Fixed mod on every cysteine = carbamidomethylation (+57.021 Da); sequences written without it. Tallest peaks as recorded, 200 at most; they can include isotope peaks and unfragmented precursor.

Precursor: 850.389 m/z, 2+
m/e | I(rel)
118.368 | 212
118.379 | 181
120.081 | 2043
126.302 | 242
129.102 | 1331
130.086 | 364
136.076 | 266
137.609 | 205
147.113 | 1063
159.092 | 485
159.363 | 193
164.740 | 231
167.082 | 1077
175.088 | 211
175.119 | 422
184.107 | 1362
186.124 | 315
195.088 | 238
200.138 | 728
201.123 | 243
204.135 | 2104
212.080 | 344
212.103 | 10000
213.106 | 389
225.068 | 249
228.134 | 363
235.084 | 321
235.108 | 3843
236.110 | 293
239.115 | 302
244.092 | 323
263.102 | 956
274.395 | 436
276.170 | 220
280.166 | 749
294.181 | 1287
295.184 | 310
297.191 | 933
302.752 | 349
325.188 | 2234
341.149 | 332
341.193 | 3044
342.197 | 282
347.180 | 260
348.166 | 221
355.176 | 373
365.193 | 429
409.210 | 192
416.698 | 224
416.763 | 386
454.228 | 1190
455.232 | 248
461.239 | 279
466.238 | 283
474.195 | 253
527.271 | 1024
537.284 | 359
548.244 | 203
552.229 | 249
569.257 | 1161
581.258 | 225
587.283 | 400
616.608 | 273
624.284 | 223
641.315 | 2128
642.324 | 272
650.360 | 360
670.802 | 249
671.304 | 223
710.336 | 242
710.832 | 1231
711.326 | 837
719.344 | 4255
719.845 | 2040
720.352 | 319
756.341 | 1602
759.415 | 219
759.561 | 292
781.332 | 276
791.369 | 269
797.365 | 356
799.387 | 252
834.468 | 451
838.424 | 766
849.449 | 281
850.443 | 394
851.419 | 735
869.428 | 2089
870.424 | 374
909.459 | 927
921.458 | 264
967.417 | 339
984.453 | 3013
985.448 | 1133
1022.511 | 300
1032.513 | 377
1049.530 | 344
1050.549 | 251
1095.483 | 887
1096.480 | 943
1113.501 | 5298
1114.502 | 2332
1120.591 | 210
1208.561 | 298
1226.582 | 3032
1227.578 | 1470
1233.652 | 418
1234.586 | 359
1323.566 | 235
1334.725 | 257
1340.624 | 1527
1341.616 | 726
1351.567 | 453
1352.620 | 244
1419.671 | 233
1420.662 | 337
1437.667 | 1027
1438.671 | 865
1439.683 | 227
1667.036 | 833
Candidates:
- DFPNIEDLDNWHGK (near certain, 99%)
Elemental formula: C76H106N20O25; Explained intensity: 75%; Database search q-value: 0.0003; Protein match: transketolase (Tkt, Q9VHN7); Protein positions: 249-262; Species: Drosophila melanogaster; Precursor neutral mass: 1698.763 Da
Explained peaks:
120.081  Imm-F
129.102  y1-H2O
130.086  y1-NH3
147.113  y1
159.092  Imm-W
184.107  int. PN-CO
186.124  y2-H2O
195.088  int. HG
200.138  int. NI-CO
204.135  y2
212.103  int. PN
213.106  int. PN isotope
228.134  int. NI
235.108  a2
236.110  a2 isotope
263.102  b2
325.188  int. PNI
341.193  y3
342.197  y3 isotope
454.228  int. PNIE
455.232  int. PNIE isotope
474.195  b4
527.271  y4
548.244  y9-H2O^2+
569.257  int. PNIED
587.283  b5
624.284  y5-NH3
641.315  y5
710.336  y12-H2O^2+
710.832  y12-NH3^2+
719.344  y12^2+
719.845  y12^2+ isotope
720.352  y12^2+ 2nd isotope
756.341  y6
869.428  y7
870.424  y7 isotope
967.417  y8-NH3
984.453  y8
985.448  y8 isotope
1095.483  y9-H2O
1096.480  y9-NH3
1113.501  y9
1114.502  y9 isotope
1208.561  y10-H2O
1226.582  y10
1227.578  y10 isotope
1340.624  y11
1341.616  y11 isotope
1419.671  y12-H2O
1420.662  y12-NH3
1437.667  y12
1438.671  y12 isotope
1439.683  y12 2nd isotope

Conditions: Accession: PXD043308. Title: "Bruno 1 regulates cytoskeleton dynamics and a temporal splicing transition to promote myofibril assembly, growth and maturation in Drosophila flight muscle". Species: Drosophila melanogaster. The sample: material: flight muscle. Digested with trypsin. MS instrument: Q Exactive HF | fragmentation: HCD.